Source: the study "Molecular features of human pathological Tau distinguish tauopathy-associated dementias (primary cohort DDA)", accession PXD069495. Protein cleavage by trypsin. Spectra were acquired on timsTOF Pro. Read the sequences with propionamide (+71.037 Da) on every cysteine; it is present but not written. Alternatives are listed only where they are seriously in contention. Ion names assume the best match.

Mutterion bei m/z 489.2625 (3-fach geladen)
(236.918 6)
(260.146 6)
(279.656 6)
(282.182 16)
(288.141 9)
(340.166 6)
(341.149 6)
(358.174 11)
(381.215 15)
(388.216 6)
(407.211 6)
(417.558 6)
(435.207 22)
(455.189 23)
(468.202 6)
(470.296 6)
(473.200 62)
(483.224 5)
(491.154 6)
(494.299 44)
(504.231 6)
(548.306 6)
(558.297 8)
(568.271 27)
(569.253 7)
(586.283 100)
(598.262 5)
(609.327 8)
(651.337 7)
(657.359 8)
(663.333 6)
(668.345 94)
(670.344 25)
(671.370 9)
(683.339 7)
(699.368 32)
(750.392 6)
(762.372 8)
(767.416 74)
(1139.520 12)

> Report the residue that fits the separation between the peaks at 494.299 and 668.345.
The two peaks differ by 174.046; this matches cysteine (C) with propionamide, residue mass 174.046.

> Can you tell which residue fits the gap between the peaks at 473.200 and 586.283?
Between the peaks lies a gap of 113.083, matching leucine or isoleucine (L/I), for which the residue mass is 113.084.

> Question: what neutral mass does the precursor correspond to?
Computed: 1464.766 Da. Method: (m/z − 1.00728) × 3.

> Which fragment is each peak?
260.146 is int CL-CO; 288.141 is int CL; 340.166 is b3-H2O; 341.149 is b3-NH3; 358.174 is b3; 381.215 is y3; 435.207 is int CLF; 455.189 is b4-H2O; 470.296 is int KDLI; 473.200 is b4; 494.299 is y4; 568.271 is b5-H2O; 569.253 is b5-NH3; 586.283 is b5; 651.337 is b11-H2O++; 668.345 is y5; 671.370 is a6; 699.368 is b6; 750.392 is y6-NH3; 767.416 is y6

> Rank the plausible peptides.
DNKDLIVCLFSK
Confidence in the match: near certain